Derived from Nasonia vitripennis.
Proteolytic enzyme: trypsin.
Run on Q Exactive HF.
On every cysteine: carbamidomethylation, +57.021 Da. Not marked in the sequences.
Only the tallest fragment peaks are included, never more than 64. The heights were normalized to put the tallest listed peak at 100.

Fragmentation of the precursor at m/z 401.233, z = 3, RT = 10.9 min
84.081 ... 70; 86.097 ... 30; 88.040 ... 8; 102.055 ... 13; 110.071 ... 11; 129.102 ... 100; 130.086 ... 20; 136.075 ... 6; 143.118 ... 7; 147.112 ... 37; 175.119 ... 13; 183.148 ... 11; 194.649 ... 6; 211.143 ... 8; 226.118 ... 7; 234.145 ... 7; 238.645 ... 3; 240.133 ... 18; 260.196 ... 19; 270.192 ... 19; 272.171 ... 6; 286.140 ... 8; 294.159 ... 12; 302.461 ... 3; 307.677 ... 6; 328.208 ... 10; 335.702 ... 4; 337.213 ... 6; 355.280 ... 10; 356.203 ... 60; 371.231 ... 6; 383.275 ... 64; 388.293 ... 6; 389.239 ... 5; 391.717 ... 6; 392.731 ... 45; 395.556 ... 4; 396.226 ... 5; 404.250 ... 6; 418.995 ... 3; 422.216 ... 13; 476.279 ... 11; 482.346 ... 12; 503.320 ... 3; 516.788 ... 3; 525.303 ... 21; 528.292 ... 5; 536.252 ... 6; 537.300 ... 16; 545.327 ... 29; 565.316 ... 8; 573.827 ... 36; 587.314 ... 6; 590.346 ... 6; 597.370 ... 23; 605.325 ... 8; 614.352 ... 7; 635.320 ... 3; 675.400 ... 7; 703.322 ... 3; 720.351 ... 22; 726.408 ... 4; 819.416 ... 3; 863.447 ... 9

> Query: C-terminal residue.
Residue: lysine (K).

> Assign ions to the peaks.
y1	147.112
y2	234.145
y4	476.279
y4++	238.645
y5	605.325
y6	720.351
y7	819.416
b2	270.192
b3	383.275
b4	482.346
b5	597.370
b6	726.408
b9++	528.292
y1-H2O	129.102
y1-NH3	130.086
y5-H2O	587.314
y5-H2O++	294.159
y6-NH3	703.322
a3	355.280
precursor-NH3+++	395.556
imm(K-NH3)	84.081
imm(L/I)	86.097
imm(D)	88.040
imm(E)	102.055

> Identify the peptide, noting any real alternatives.
RIIVDENKSK
Conf.: near certain

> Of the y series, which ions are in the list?
y1, y2, y4, y5, y6 and y7.